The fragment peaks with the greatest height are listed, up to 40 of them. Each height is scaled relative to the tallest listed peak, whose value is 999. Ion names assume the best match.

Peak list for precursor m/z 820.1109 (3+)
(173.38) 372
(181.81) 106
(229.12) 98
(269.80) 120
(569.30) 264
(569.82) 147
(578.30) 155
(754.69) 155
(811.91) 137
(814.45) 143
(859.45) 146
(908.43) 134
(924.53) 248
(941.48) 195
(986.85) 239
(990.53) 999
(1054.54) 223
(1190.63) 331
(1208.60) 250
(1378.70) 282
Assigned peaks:
ion	m/z
y8	990.53
y10 +SL	1190.63
b10	941.48
b11 +L	1054.54
b12²⁺ +T	578.30
b12-H2O²⁺	569.30
precursor-NH3³⁺	814.45
Best hit: SSAKPGGDLQLTISLPLQQYVDK
Assignment confidence: weak
Observed mass: 2457.311 Da

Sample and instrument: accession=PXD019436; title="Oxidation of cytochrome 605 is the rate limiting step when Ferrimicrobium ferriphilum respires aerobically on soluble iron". Taxon: Ferrimicrobium acidiphilum DSM 19497. Sample details: strain: DSM 19497; material: cells. Digest: trypsin. Peptides were fragmented with HCD and the spectra were recorded on Orbitrap Fusion.